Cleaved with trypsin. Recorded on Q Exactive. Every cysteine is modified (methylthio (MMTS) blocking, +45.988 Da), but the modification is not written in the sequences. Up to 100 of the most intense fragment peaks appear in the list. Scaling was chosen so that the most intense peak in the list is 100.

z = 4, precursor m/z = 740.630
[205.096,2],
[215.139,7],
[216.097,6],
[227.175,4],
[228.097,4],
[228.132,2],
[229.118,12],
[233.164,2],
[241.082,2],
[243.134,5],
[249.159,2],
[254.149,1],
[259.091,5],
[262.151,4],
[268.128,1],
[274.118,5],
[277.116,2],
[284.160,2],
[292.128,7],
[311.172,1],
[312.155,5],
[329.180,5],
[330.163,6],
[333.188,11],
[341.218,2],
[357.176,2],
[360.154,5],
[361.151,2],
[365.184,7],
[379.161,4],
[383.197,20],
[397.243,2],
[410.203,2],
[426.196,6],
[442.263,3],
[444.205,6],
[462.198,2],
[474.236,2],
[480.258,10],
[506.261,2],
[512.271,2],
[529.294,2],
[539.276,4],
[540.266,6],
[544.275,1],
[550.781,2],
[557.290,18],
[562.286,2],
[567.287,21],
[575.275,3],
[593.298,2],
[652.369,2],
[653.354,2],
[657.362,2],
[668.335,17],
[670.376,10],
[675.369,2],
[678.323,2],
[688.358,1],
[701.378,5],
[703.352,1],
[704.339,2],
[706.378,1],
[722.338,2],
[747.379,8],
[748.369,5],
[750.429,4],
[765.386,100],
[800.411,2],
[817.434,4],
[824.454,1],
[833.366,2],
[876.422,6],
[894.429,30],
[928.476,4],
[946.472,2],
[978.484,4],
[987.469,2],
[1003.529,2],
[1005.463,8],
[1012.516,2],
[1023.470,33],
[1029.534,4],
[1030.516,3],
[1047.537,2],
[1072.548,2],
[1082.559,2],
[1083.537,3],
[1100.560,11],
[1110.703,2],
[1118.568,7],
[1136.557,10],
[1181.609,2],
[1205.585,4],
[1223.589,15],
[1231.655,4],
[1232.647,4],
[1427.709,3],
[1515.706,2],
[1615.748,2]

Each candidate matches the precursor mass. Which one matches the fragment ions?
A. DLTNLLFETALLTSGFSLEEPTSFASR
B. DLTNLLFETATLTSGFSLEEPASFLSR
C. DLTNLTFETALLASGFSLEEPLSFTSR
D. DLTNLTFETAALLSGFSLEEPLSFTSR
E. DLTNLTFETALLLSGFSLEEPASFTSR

The answer is A. For the b and y ions, the match counts are 21 for A, 10 for B, 5 for C, 5 for D and 12 for E.

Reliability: confident, 99%
Fragment matches: 262.151 (y(2)); 333.188 (y(3)); 480.258 (y(4)); 567.287 (y(5)); 668.335 (y(6)); 765.386 (y(7)); 383.197 (y(7) 2+); 894.429 (y(8)); 1023.470 (y(9)); 1136.557 (y(10)); 1223.589 (y(11)); 1615.748 (y(15)); 229.118 (b(2)); 330.163 (b(3)); 444.205 (b(4)); 557.290 (b(5)); 670.376 (b(6)); 817.434 (b(7)); 1047.537 (b(9)); 1118.568 (b(10)); 1231.655 (b(11)); 747.379 (y(7)-H2O); 748.369 (y(7)-NH3); 876.422 (y(8)-H2O); 1005.463 (y(9)-H2O); 1205.585 (y(11)-H2O); 312.155 (b(3)-H2O); 426.196 (b(4)-H2O); 539.276 (b(5)-H2O); 540.266 (b(5)-NH3); 652.369 (b(6)-H2O); 653.354 (b(6)-NH3); 800.411 (b(7)-NH3); 928.476 (b(8)-H2O); 1029.534 (b(9)-H2O); 1030.516 (b(9)-NH3); 1100.560 (b(10)-H2O); 529.294 (a(5)); 205.096 (int. GF); 215.139 (int. LT); 216.097 (int. TN); 227.175 (int. LL); 228.132 (int. NL); 241.082 (int. EE-H2O); 243.134 (int. LE); 259.091 (int. EE); 274.118 (int. SGF-H2O); 277.116 (int. FE); 292.128 (int. SGF); 311.172 (int. LTN-H2O); 329.180 (int. LTN); 341.218 (int. NLL); 379.161 (int. SGFS); 442.263 (int. LTNL)